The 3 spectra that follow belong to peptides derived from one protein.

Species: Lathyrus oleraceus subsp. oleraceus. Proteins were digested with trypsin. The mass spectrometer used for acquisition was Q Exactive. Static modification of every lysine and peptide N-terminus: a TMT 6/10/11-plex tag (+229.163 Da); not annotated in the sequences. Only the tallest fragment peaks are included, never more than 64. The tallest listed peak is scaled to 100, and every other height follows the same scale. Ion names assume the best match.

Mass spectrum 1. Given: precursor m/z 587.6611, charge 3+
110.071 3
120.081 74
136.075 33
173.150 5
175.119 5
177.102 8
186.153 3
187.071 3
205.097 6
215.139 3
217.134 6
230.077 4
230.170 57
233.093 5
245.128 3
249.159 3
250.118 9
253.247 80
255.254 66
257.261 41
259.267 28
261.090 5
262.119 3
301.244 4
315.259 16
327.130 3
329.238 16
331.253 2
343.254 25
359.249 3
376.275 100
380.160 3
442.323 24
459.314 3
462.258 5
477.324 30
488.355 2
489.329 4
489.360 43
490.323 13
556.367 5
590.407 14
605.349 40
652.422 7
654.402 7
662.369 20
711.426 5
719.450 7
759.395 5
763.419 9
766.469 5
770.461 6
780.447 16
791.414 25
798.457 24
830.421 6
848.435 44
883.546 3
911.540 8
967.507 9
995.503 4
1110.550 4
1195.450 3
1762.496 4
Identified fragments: 120.081 (imm. F), 136.075 (imm. Y), 177.102 (int(GF-CO)), 187.071 (int(GE)), 205.097 (int(GF)), 230.170 (cleaved tag), 262.119 (int(FN)), 315.259 (a1), 343.254 (b1), 359.249 (y1-NH3), 376.275 (y1), 489.360 (y2), 490.323 (b2), 605.349 (b3), 652.422 (y3), 662.369 (b4), 763.419 (a5), 766.469 (y4), 791.414 (b5), 830.421 (b6-H2O), 848.435 (b6), 967.507 (a7), 995.503 (b7)
Candidates:
1. IFDGEGFNYIK (confidence 99%)
Probable co-eluting peptide: VLPDGSLMEITK (3+), giving 442.323 (b2), 477.324 (y2), 590.407 (y3), 654.402 (b4), 711.426 (b5), 719.450 (y4), 798.457 (b6), 911.540 (b7)

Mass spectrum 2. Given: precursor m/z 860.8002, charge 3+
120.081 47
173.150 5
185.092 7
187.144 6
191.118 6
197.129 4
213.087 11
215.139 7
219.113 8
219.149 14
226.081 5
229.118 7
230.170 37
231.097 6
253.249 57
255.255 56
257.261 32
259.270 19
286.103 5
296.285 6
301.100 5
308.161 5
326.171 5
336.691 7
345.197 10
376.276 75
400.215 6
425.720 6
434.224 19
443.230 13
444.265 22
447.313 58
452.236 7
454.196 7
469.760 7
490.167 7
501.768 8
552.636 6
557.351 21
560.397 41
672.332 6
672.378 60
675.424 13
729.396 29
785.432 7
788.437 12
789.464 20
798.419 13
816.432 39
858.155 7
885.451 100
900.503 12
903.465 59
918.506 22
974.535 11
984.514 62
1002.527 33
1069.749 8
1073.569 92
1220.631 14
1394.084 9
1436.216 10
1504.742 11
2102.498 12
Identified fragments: 120.081 (imm. F), 187.144 (int(TL-CO)), 191.118 (int(AF-CO)), 197.129 (int(TL-H2O)), 213.087 (int(ET-H2O)), 215.139 (int(TL)), 219.113 (int(AF)), 229.118 (int(LD)), 230.170 (cleaved tag), 231.097 (int(ET)), 345.197 (b1), 376.276 (y1), 444.265 (b2), 447.313 (y2), 557.351 (b3), 560.397 (y3), 672.378 (b4), 675.424 (y4), 729.396 (b5), 788.437 (a6), 789.464 (y5), 798.419 (b6-H2O), 816.432 (b6), 885.451 (b7-H2O), 900.503 (y6-H2O), 903.465 (b7), 918.506 (y6), 974.535 (a8), 984.514 (b8-H2O), 1002.527 (b8), 1073.569 (b9), 1220.631 (b10)
Candidates:
1. DVLDGSSVAFVETLENDLAK (confidence 99%)

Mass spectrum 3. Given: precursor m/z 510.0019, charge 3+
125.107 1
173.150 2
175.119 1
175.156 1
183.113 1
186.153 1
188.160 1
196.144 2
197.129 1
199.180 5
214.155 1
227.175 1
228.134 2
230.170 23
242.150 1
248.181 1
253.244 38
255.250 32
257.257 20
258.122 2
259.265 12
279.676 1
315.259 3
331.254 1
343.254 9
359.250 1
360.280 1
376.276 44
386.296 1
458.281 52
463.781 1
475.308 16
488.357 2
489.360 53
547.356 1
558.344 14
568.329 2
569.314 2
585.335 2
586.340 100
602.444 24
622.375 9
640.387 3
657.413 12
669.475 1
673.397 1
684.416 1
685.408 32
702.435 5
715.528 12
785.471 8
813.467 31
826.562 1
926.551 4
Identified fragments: 199.180 (int(LL-CO)), 214.155 (int(QL-CO)), 227.175 (int(LL)), 228.134 (int(QV)), 230.170 (cleaved tag), 242.150 (int(QL)), 315.259 (a1), 343.254 (b1), 359.250 (y1-NH3), 376.276 (y1), 458.281 (b2), 489.360 (y2), 558.344 (a3), 568.329 (b3-H2O), 569.314 (b3-NH3), 586.340 (b3), 602.444 (y3), 657.413 (a4), 685.408 (b4), 715.528 (y4), 785.471 (a5), 813.467 (b5), 826.562 (y5-NH3), 926.551 (b6)
Candidates:
1. LDQVQLLLK (confidence 99%)

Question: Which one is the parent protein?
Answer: 2,3-bisphosphoglycerate-independent phosphoglycerate mutase (KIW84_033850, A0A9D5B3P8, Pisum sativum).

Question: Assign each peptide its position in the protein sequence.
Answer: IFDGEGFNYIK (110-120), LDQVQLLLK (143-151), DVLDGSSVAFVETLENDLAK (171-190).

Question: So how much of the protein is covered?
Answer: 40 of 558 residues, which is 7%.